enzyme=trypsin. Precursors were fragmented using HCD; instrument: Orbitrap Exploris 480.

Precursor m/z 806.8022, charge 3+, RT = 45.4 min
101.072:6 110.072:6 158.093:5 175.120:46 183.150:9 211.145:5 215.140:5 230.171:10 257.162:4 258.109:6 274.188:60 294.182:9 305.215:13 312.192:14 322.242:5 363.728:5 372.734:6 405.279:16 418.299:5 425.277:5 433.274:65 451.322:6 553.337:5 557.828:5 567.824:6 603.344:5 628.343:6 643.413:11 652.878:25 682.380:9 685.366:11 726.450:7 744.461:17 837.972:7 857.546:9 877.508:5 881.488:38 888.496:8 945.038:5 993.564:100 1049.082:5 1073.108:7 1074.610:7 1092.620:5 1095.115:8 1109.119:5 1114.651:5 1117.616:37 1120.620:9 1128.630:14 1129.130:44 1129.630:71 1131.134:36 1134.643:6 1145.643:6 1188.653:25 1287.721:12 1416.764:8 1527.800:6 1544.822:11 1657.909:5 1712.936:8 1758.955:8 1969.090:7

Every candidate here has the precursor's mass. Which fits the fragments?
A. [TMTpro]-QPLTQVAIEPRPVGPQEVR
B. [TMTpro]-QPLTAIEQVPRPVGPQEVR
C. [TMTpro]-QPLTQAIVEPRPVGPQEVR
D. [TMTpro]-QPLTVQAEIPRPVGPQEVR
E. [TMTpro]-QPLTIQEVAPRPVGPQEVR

Option E. Looking at matched b and y ions, we get 15 for A, 15 for B, 15 for C, 15 for D and 19 for E.

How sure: 99%
Fragment ions: imm(Q) at 101.072, y1-17 at 158.093, y1 at 175.120, PL-28 internal at 183.150, PL internal at 211.145, LT internal at 215.140, y2-17 at 257.162, QE internal at 258.109, y2 at 274.188, PLT-18 internal at 294.182, intact tag at 305.215, PLT internal at 312.192, a1 at 405.279, PLTI internal at 425.277, b1 at 433.274, PLTIQ internal at 553.337, y10^2 at 567.824, y11^2 at 603.344, y5 at 628.343, b3 at 643.413, y12^2 at 652.878, PLTIQE internal at 682.380, y6 at 685.366, b4-18 at 726.450, b4 at 744.461, y15^2 at 837.972, b5 at 857.546, y8 at 881.488, y16^2 at 888.496, y17^2 at 945.038, y18^2 at 993.564, b17^2 at 1073.108, b7 at 1114.651, y10-17 at 1117.616, y10 at 1134.643, y11-17 at 1188.653, y12-17 at 1287.721, y13-17 at 1416.764, y14-17 at 1544.822, y15-17 at 1657.909, y16-17 at 1758.955, y18-17 at 1969.090